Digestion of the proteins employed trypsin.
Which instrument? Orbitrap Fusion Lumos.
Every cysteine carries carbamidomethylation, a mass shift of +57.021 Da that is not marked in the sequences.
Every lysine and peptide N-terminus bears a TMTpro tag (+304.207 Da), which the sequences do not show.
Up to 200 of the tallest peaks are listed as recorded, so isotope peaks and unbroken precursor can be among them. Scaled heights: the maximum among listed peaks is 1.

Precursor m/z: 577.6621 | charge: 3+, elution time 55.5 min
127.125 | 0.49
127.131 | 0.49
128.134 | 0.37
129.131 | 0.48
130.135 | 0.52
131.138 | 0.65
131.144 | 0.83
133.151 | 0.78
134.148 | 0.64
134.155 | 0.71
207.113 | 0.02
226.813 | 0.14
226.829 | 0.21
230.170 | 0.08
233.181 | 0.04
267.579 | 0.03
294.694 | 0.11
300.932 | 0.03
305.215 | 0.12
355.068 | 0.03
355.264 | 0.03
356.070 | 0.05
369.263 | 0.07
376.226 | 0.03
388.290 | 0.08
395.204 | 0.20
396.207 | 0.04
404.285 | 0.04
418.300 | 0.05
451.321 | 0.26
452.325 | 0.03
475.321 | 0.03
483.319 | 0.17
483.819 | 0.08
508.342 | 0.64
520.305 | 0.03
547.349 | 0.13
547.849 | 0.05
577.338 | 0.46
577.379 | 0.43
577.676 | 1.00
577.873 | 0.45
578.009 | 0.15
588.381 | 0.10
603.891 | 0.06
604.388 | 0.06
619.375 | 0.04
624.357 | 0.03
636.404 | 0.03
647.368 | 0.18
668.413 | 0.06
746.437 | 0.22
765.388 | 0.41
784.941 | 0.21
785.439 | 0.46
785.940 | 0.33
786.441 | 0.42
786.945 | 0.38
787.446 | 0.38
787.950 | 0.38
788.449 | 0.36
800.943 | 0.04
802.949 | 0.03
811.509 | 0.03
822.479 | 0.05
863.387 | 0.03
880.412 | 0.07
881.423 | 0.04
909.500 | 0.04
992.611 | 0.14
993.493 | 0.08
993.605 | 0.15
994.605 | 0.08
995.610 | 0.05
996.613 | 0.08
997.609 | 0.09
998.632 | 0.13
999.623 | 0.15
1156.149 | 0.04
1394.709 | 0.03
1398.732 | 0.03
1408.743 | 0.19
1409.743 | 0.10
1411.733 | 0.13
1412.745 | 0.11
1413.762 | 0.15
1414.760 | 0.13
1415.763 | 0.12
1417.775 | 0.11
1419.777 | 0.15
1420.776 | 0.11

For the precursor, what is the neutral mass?
That works out to 1729.964 Da: (m/z − 1.00728) × 3.

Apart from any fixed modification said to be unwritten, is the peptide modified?
No.

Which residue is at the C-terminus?
Residue: lysine (K).

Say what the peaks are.
451.321 → y1 +K
588.381 → y2 +H
294.694 → y2++
376.226 → y3++ +Y
822.479 → y4 +A
647.368 → b4
746.437 → b5 +V
909.500 → b6 +Y
619.375 → a4
305.215 → cleaved tag
127.125 → tag reporter
127.131 → tag reporter
128.134 → tag reporter
129.131 → tag reporter
130.135 → tag reporter
131.138 → tag reporter
131.144 → tag reporter
133.151 → tag reporter
134.148 → tag reporter
134.155 → tag reporter
452.325 → y1 isotope

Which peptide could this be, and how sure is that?
1) DGGLVYAYHK (99%)

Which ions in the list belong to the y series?
y1, y2, y3 and y4.